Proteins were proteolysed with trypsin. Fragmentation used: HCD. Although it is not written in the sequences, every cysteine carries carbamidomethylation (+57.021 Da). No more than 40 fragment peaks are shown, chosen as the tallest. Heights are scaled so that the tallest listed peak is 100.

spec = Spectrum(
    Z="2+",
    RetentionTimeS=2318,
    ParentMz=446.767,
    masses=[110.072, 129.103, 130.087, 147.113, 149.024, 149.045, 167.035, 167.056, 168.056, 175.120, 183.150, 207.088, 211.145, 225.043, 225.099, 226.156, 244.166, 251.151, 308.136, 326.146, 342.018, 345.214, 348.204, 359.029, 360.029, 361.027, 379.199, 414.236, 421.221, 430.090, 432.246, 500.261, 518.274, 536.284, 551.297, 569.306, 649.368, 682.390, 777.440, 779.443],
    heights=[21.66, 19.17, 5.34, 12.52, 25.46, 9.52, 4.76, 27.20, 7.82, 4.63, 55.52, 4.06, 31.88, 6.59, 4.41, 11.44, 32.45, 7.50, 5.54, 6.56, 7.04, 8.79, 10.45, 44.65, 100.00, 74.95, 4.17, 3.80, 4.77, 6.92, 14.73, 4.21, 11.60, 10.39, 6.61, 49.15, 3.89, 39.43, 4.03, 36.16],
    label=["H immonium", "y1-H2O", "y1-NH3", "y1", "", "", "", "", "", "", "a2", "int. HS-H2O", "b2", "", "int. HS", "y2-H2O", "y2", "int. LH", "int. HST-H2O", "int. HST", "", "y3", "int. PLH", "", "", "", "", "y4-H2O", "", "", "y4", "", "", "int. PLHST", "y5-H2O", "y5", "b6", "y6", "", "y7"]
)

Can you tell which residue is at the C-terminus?
K, lysine.

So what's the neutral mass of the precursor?
With 1.00728 as the proton mass, (m/z − 1.00728) × 2 = 891.519 Da.

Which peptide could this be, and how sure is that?
LPLHSTPK 99%